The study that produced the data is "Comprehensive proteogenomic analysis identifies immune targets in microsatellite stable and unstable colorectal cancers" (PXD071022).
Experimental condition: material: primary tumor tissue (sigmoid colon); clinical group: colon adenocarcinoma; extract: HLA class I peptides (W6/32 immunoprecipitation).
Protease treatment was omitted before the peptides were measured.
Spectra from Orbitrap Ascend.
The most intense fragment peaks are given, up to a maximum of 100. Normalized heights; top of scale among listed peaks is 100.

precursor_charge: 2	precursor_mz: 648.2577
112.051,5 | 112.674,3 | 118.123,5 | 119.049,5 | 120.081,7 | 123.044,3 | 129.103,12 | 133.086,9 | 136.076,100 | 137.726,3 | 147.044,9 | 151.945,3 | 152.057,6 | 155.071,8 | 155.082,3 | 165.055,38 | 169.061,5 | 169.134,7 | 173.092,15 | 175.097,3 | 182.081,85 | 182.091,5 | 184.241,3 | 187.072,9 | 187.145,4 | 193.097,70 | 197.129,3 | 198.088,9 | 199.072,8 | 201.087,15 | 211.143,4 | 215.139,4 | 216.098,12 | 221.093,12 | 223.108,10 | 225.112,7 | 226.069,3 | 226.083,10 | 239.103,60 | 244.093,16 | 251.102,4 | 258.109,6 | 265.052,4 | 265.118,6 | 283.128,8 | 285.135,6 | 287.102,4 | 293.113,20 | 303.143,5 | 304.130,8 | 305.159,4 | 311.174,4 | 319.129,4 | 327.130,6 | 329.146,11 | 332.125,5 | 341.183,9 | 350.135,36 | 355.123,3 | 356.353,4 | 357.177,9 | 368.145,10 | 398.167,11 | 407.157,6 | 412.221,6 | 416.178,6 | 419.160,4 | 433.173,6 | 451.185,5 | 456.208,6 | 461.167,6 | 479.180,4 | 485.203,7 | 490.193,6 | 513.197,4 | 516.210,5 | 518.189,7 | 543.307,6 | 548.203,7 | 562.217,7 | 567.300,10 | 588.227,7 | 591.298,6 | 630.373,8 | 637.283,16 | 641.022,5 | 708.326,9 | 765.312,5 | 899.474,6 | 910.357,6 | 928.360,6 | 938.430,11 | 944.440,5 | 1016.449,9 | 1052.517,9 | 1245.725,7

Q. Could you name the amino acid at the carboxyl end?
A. That is tyrosine (Y).

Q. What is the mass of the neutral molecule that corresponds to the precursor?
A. 1294.501 Da, i.e. (m/z − 1.00728) × 2.

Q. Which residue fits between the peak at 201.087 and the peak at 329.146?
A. gap=128.059; residue=glutamine (Q); residue mass=128.059

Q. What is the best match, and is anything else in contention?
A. AEQSYEGYEGY, near certain, 99%

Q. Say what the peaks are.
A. {"136.076": "imm(Y)", "173.092": "a2", "182.081": "y1", "201.087": "b2", "221.093": "y2-H2O", "239.103": "y2", "329.146": "b3", "350.135": "y3-H2O", "368.145": "y3", "398.167": "b4-H2O", "407.157": "int GYEG", "416.178": "b4", "479.180": "int EGYE", "513.197": "y4-H2O", "562.217": "b5-NH3", "588.227": "y5", "765.312": "b7", "910.357": "b8-H2O", "928.360": "b8"}

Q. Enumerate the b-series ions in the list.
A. b2, b3, b4, b7 and b8.

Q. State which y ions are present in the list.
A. y1, y2, y3 and y5.

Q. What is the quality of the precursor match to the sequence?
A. The theoretical value, m/z 648.2568, yields a relative error of +1.4 ppm.